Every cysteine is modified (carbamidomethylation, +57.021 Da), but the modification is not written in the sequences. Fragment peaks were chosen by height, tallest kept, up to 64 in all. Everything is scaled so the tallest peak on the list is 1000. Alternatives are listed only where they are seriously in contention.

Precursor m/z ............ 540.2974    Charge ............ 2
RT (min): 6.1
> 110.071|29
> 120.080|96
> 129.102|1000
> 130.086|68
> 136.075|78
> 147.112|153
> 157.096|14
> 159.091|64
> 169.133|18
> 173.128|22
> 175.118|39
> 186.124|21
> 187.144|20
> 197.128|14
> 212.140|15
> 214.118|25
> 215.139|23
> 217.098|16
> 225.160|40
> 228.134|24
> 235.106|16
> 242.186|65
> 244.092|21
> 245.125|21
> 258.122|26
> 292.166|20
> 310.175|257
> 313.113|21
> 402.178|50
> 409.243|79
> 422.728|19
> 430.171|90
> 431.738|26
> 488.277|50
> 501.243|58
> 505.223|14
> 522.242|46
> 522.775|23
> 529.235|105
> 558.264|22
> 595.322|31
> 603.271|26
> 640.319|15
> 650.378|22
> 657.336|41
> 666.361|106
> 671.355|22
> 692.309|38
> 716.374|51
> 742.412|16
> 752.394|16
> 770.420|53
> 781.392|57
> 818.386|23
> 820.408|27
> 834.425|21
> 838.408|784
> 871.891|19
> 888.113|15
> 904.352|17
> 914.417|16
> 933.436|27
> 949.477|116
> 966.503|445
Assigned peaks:
* 147.112 = y(1)+ +K
* 310.175 = y(2)+ +Y
* 409.243 = y(3)+ +V
* 595.322 = y(4)+ +W
* 666.361 = y(5)+ +A
* 781.392 = y(6)+ +D
* 838.408 = y(7)+ +G
* 966.503 = y(8)+ +K
* 242.186 = b(2)+ +LK
* 671.355 = b(6)+
* 770.420 = b(7)+ +V
* 129.102 = y(1)-H2O+
* 130.086 = y(1)-NH3+
* 292.166 = y(2)-H2O+
* 949.477 = y(8)-NH3+
* 225.160 = b(2)-NH3+
* 186.124 = KG internal
* 244.092 = GDA internal
* 258.122 = AW internal
* 430.171 = GDAW internal
* 136.075 = imm(Y)
* 159.091 = imm(W)
Ranking:
#1 LKGDAWVYK (99%)
Modified residues: none | Calculated monoisotopic mass: 1078.5811 Da | Mass error: -0.8 ppm | Cleavages seen: 8 of 8 | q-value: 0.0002 | Order not shown by the fragments: none

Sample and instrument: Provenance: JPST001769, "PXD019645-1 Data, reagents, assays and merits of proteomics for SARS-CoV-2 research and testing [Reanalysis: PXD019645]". Proteins were proteolysed with trypsin. Instrument of acquisition: Orbitrap Fusion Lumos.